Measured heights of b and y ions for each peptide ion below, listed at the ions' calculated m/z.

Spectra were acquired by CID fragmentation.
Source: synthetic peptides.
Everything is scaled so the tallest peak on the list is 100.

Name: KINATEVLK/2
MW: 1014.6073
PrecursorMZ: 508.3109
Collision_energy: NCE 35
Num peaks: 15
147.113 4 y1+
242.186 7 b2+
260.197 7 y2+
356.229 1 b3+
359.265 11 y3+
427.266 1 b4+
444.263 3 y8++
488.308 4 y4+
589.356 9 y5+
657.357 13 b6+
660.393 16 y6+
756.425 21 b7+
774.436 100 y7+
869.509 34 b8+
887.520 80 y8+

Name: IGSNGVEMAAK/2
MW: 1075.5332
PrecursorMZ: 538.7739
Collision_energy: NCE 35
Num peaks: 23
171.113 17 b2+
218.150 16 y2+
258.145 16 b3+
275.139 1 y5++
289.187 20 y3+
353.184 2 y7++
372.188 16 b4+
410.205 8 y8++
420.228 50 y4+
429.209 7 b5+
453.721 46 y9++
482.232 27 y10++
528.278 10 b6+
549.270 99 y5+
648.339 54 y6+
657.320 21 b7+
705.360 99 y7+
788.361 7 b8+
819.403 48 y8+
859.398 12 b9+
906.435 85 y9+
930.435 18 b10+
963.456 100 y10+

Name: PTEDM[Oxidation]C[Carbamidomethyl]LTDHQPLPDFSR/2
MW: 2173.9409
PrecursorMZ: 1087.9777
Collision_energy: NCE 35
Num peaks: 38
409.219 28 y3+
443.177 5 b4+
524.246 2 y4+
548.780 3 y9++
606.294 3 y10++
608.734 2 b10++
621.299 42 y5+
656.818 1 y11++
672.763 3 b11++
713.360 3 y12++
721.290 3 b12++
734.383 5 y6+
750.243 2 b6+
793.375 5 y13++
826.358 16 b14++
831.436 100 y7+
863.327 4 b7+
866.893 33 y14++
883.872 27 b15++
924.406 6 y15++
957.406 8 b16++
959.495 24 y8+
988.927 5 y16++
1000.922 3 b17++
1039.451 7 y17++
1079.402 33 b9+
1096.553 29 y9+
1211.580 13 y10+
1216.461 15 b10+
1312.628 12 y11+
1344.520 50 b11+
1425.712 6 y12+
1554.656 21 b13+
1585.743 3 y13+
1651.709 2 b14+
1732.778 3 y14+
1766.736 11 b15+
1913.804 4 b16+

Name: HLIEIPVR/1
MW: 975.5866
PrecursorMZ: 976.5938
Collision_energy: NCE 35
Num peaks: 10
364.234 8 b3+
371.240 12 y3+
484.324 100 y4+
493.277 40 b4+
606.361 68 b5+
613.367 3 y5+
703.414 3 b6+
726.451 5 y6+
802.482 15 b7+
839.535 5 y7+

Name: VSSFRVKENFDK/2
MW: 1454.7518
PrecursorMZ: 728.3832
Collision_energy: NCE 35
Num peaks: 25
262.140 4 y2+
274.140 1 b3+
409.208 4 y3+
421.208 3 b4+
440.232 2 y7++
467.261 1 b8++
523.251 13 y4+
524.283 7 b9++
577.309 8 b5+
591.817 1 y9++
597.817 13 b10++
635.333 7 y10++
652.294 9 y5+
655.330 100 b11++
676.378 7 b6+
678.849 22 y11++
780.389 2 y6+
804.473 20 b7+
879.457 3 y7+
933.515 16 b8+
1047.558 8 b9+
1182.627 6 y9+
1194.627 10 b10+
1269.659 1 y10+
1309.654 10 b11+

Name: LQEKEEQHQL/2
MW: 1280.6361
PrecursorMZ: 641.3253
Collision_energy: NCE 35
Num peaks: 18
242.150 17 b2+
260.160 2 y2+
371.193 8 b3+
379.190 1 b6++
397.219 11 y3+
511.749 12 b8++
520.754 13 y8++
525.278 7 y4+
575.778 100 b9++
584.783 18 y9++
628.330 12 b5+
654.321 2 y5+
757.373 6 b6+
783.363 7 y6+
885.431 9 b7+
911.458 10 y7+
1022.490 20 b8+
1040.501 20 y8+